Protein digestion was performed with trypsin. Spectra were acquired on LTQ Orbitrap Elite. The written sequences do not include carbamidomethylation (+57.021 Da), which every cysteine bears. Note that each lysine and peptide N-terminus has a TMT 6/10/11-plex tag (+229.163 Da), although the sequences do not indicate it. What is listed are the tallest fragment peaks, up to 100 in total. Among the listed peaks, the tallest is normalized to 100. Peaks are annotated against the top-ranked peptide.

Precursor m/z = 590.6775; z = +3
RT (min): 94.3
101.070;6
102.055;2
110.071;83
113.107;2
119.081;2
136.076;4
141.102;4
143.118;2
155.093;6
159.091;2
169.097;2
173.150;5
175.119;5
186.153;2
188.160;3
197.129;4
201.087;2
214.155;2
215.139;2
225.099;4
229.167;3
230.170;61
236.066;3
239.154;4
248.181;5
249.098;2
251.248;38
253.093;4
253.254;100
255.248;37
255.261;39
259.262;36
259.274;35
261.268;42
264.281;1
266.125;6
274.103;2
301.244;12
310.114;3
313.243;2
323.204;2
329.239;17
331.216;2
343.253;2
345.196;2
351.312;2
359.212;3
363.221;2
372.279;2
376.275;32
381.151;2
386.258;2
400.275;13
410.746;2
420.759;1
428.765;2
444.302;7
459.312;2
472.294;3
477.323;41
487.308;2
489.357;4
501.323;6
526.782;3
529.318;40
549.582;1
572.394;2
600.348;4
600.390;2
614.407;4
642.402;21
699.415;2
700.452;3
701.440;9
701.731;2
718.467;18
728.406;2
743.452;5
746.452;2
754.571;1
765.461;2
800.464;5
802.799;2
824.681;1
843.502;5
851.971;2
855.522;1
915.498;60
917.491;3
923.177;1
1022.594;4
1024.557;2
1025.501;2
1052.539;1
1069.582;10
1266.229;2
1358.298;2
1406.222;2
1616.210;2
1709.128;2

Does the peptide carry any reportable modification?
Modifications to report: none.

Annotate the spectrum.
376.275 -> y1+ +K | 477.323 -> y2+ +T | 718.467 -> y4+ +QL | 855.522 -> y5+ +H | 329.239 -> b1+ +V | 400.275 -> b2+ +A | 529.318 -> b3+ +E | 642.402 -> b4+ +L | 743.452 -> b5+ +T | 800.464 -> b6+ +G | 915.498 -> b7+ +D | 526.782 -> b8++ +H | 459.312 -> y2-H2O+ | 572.394 -> y3-H2O+ | 700.452 -> y4-H2O+ | 701.440 -> y4-NH3+ | 301.244 -> a1+ | 372.279 -> a2+ | 501.323 -> a3+ | 614.407 -> a4+ | 274.103 -> int(TGD) | 310.114 -> int(GDH) | 381.151 -> int(DHQ) | 101.070 -> imm(Q) | 102.055 -> imm(E) | 110.071 -> imm(H) | 230.170 -> intact tag

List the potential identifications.
VAELTGDHQLTK
Chance of being right: 99%
Could also be: nothing close

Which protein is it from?
U5 small nuclear ribonucleoprotein 200 kDa helicase (MGAL_10B073814, A0A8B6CVL6), residues 567 to 578.